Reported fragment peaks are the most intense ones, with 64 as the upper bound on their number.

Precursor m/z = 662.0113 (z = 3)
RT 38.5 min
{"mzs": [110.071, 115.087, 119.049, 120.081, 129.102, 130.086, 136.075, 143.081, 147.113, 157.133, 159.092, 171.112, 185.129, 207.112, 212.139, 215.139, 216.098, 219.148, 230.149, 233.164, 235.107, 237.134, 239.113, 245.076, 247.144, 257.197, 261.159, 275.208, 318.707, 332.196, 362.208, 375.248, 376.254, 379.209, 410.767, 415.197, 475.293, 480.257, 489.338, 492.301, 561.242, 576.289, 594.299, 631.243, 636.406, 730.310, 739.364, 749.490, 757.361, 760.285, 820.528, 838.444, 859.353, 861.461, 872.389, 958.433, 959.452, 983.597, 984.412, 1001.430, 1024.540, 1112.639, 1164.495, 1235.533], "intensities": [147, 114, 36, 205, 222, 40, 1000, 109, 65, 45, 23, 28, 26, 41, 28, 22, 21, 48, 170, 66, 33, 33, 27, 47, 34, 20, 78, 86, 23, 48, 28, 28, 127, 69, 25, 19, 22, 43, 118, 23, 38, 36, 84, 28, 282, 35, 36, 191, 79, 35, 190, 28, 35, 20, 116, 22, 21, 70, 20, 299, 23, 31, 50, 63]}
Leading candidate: (carb)-VVHTNYDEYAIFLTKK
P(correct): 99%
Could also be: none
Calculated monoisotopic mass: 1983.0102 Da
Matched intensity: 90%
Source protein: Protein AMBP (AMBP, P02760)
Position in protein: 122-137
Taxon: Homo sapiens
Observed mass: 1983.012 Da
Order not shown by the fragments: V2-H3
Matched peaks: imm H = 110.07, a1 = 115.09, imm F = 120.08, y1-H2O = 129.10, y1-NH3 = 130.09, imm Y = 136.08, b1 = 143.08, y1 = 147.11, internal AI-CO = 157.13, internal AI = 185.13, internal YA-CO = 207.11, internal TK-H2O = 212.14, internal LT = 215.14, internal TN = 216.10, internal TK = 230.15, internal IF-CO = 233.16, internal YA = 235.11, internal VH = 237.13, internal HT = 239.11, internal DE = 245.08, y2-H2O = 257.20, internal IF = 261.16, y2 = 275.21, y5^2+ = 318.71, internal AIF = 332.20, internal FLT = 362.21, y6^2+ = 375.25, y3 = 376.25, b3 = 379.21, y7^2+ = 410.77, internal IFLT = 475.29, b4 = 480.26, y4 = 489.34, y8^2+ = 492.30, b5-H2O = 576.29, b5 = 594.30, y5 = 636.41, y6 = 749.49, b6 = 757.36, y7 = 820.53, b7 = 872.39, y8 = 983.60, b8-NH3 = 984.41, b8 = 1001.43, y9 = 1112.64, b9 = 1164.50, b10 = 1235.53

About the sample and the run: Source organism: Homo sapiens. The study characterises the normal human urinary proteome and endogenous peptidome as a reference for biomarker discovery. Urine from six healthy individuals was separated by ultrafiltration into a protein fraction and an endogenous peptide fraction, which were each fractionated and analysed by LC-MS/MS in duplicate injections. The sample: material: urine; clinical group: healthy; extract: protein fraction (ultrafiltration retentate, digested); fraction: fraction 6; method: LC-MS/MS, Q Exactive. Fragmentation was carried out by HCD.